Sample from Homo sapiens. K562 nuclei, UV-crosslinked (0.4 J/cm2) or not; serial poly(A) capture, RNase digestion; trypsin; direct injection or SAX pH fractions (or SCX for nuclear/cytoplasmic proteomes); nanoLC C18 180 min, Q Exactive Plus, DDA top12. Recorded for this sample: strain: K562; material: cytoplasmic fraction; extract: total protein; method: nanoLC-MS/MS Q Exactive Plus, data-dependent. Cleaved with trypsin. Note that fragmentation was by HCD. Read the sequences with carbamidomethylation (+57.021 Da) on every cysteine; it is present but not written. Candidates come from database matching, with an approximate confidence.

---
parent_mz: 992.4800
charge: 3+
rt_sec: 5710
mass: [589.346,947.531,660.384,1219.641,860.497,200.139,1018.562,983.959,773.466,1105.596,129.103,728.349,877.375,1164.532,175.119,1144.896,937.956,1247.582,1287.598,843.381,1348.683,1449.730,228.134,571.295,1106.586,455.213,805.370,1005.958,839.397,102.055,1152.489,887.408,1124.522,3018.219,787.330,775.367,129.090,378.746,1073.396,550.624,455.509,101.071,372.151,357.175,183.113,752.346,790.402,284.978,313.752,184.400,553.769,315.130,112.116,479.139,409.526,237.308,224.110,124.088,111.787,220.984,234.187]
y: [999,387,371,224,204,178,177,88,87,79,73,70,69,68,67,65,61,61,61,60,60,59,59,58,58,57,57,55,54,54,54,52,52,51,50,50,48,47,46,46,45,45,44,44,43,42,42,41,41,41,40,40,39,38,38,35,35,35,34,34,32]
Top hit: QVENKENIEGAQDATENSASSLAPGFIR (confident, 99%)
Monoisotopic mass: 2974.4268 Da | Intensity explained: 65%
Interpreted peaks: 101.071 a1 | 102.055 imm E | 175.119 y1 | 200.139 a2 | 228.134 b2 | 315.130 int. AQD | 357.175 b3 | 372.151 int. GAQD | 589.346 y5 | 660.384 y6 | 728.349 b6 | 773.466 y7 | 805.370 b15-H2O 2+ | 860.497 y8 | 937.956 y19-NH3 2+ | 947.531 y9 | 1005.958 b19-H2O 2+ | 1018.562 y10 | 1105.596 y11 | 1124.522 b10-NH3 | 1219.641 y12 | 1348.683 y13 | 1449.730 y14